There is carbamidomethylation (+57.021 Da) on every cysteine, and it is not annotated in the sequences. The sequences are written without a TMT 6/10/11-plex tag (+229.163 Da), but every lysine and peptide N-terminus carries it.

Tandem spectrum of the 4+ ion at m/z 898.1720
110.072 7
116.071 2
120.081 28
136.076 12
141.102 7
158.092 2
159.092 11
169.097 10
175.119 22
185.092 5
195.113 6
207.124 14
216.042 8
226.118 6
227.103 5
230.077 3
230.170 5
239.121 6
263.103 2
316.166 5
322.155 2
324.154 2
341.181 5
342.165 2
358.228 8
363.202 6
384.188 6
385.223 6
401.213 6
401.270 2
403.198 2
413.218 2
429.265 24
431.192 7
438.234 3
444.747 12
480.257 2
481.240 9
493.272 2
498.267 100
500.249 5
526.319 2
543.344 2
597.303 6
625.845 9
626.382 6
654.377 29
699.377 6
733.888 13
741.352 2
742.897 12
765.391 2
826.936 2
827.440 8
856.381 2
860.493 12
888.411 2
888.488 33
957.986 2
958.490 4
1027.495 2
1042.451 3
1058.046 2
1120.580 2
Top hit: ESGNALDYQEEAGRPLRETHHNDQDPEPR
Chance of being right: 0.60
Other possibilities: anything else - 0.40
Precursor neutral mass: 3588.659 Da
Peaks accounted for: [(498.267, "y4"), (175.119, "y1"), (136.076, "immonium Y"), (481.240, "y4-NH3"), (110.072, "immonium H"), (384.188, "y3-NH3"), (401.213, "y3"), (230.170, "whole tag"), (480.257, "y4-H2O"), (856.381, "y7"), (1027.495, "y17²⁺"), (741.352, "y6"), (158.092, "y1-NH3"), (324.154, "internal PEP")]

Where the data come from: Biological source: Homo sapiens. The study examines tyrosine kinase signaling networks downstream of HER2 inhibition in HER2-positive breast cancer cells, using a HER2-targeting DARPin, to look for a common adaptive response program. Phosphotyrosine peptides were enriched and quantified label-free by LC-MS. Conditions of this sample: material: epithelial cells; health: HER2-positive breast cancer; extract: phosphotyrosine immunoprecipitation and IMAC phosphopeptide enrichment. Proteins were cut into peptides with trypsin. MS instrument: Q Exactive | fragmentation: HCD.